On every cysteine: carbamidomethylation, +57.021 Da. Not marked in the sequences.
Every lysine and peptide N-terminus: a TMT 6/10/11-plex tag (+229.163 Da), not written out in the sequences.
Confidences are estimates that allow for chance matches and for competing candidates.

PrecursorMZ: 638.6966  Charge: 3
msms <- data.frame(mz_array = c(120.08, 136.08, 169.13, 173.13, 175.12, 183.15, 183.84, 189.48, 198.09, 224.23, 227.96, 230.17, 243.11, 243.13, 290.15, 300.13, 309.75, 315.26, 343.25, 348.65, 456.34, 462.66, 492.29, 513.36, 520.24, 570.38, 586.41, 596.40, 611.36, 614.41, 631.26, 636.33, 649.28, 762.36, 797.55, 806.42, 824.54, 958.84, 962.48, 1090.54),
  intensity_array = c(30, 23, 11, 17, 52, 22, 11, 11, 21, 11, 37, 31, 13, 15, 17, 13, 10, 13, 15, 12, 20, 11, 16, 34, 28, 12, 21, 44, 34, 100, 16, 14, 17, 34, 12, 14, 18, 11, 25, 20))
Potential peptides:
1) ILGTPIQSIIETEDR	almost certain
Calculated monoisotopic mass: 1913.0672 Da; Neutral mass: 1913.068 Da; Residues whose order the peaks leave open: P5-I6, S8-I9, T12-E13
Labelled peaks: 175.12 y1, 230.17 whole tag, 243.13 internal-IE, 290.15 y2, 315.26 a1, 343.25 b1, 456.34 b2, 513.36 b3, 520.24 y4, 586.41 a4, 596.40 b4-H2O, 614.41 b4, 631.26 y5-H2O, 649.28 y5, 762.36 y6, 824.54 b6, 962.48 y8, 1090.54 y9

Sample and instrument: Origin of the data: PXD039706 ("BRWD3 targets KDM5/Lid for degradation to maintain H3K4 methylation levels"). The sample analysed here came from Drosophila melanogaster. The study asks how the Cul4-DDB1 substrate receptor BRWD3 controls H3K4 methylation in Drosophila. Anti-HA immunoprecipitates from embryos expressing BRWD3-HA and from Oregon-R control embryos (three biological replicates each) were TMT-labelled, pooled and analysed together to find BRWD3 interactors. Recorded for this sample: material: embryos; time: 18-24 h after egg laying; extract: anti-HA immunoprecipitation; mixed conditions: BRWD3-HA IP and Oregon-R control IP, 3 replicates each. The proteins underwent trypsin digestion. Peptides were fragmented with HCD and the spectra were recorded on Orbitrap Fusion.